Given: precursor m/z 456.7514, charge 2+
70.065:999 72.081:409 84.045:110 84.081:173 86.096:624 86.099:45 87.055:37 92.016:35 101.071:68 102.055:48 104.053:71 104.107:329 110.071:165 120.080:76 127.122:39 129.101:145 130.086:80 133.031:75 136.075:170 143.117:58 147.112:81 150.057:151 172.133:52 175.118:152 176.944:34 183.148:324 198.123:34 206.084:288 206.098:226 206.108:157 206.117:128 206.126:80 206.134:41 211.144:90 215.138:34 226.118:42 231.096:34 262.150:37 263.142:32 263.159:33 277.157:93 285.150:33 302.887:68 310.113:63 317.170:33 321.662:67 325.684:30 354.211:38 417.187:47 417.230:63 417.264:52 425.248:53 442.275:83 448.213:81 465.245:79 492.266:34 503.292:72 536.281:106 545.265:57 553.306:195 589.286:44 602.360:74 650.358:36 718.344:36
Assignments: none
Best candidate: none found
Neutral mass: 911.488 Da

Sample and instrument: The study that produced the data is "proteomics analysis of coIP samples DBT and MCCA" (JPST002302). The sample under study is from Mus musculus. Sample conditions: genotype: wild type; treatment: anti-DBT antibody pull-down. Digested with trypsin. Run on Q Exactive, fragmented with HCD.